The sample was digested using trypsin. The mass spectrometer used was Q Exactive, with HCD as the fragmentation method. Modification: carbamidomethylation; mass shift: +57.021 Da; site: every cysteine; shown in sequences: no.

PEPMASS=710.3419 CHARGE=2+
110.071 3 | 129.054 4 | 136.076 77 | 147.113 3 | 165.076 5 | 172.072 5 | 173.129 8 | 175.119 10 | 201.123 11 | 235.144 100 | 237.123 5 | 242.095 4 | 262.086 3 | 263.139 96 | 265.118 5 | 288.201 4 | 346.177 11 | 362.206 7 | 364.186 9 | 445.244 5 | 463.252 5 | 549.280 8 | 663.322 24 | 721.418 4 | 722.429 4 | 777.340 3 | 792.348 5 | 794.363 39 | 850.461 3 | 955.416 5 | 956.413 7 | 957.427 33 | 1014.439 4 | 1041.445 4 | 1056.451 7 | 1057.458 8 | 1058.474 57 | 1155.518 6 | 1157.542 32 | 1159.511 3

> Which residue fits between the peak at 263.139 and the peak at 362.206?
For a gap of 99.067, the match is valine (V), with residue mass 99.068.

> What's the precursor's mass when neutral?
Evaluating 2 × (m/z − 1.00728) gives 1418.669 Da.

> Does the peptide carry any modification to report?
Negative.

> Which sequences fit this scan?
{"VYVTYMNTCIR": "99%"}

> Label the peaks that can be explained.
235.144 -> a2, 263.139 -> b2, 136.076 -> Imm-Y, 1058.474 -> y8, 794.363 -> y6, 957.427 -> y7, 1157.542 -> y9, 663.322 -> y5, 201.123 -> int VT, 346.177 -> int YVT-H2O, 175.119 -> y1, 364.186 -> int YVT, 549.280 -> y4, 173.129 -> int VT-CO, 362.206 -> b3, 237.123 -> int TY-CO, 445.244 -> b4-H2O, 265.118 -> int TY, 463.252 -> b4, 955.416 -> b8-NH3, 288.201 -> y2, 1041.445 -> y8-NH3, 262.086 -> int TC, 777.340 -> y6-NH3

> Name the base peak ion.
The signal at m/z 235.144 is annotated a2: the first 2 residues (VY), charge 1+, minus CO.

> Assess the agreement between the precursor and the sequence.
Using the theoretical m/z of 710.3416, one obtains an error of +0.4 ppm.

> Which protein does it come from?
Jacalin-related lectin 9 (JAL9, F4IB95, Arabidopsis thaliana), residues 194 to 204 (not unique: other genes encoding it, 3).

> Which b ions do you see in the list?
b2, b3 and b4.